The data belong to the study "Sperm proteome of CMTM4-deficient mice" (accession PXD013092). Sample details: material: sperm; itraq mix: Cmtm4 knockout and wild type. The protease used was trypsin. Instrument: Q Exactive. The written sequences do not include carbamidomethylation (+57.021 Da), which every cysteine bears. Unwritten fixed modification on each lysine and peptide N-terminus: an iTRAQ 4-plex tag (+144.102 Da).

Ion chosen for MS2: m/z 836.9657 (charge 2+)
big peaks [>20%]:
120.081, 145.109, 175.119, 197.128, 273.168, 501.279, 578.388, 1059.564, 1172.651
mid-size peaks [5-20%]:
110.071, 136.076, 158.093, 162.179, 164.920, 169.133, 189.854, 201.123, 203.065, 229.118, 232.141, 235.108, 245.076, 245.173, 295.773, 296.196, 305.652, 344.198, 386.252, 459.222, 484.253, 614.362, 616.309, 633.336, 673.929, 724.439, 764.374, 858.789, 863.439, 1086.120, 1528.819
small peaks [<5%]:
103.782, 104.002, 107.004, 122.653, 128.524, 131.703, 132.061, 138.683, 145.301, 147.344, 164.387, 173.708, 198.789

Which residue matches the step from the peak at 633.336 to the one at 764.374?
The residue matching the gap of 131.038 is methionine (M), residue mass 131.040.

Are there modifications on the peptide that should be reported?
No modifications to list.

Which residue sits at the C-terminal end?
The residue is arginine (R).

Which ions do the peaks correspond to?
  175.12 y1
  633.34 y5
  764.37 y6
  863.44 y7
  1059.56 y9
  1172.65 y10
  273.17 b1
  386.25 b2
  501.28 b3
  614.36 b4
  158.09 y1-NH3
  616.31 y5-NH3
  484.25 b3-NH3
  245.17 a1
  169.13 internal-PV-CO
  197.13 internal-PV
  201.12 internal-LD-CO
  229.12 internal-LD
  296.20 internal-PVV
  344.20 internal-PVF
  459.22 internal-PVFD
  120.08 Imm-F
  145.11 cleaved tag

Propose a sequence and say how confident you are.
QLDLPVVMPVFDR
Certainty: confident, 99%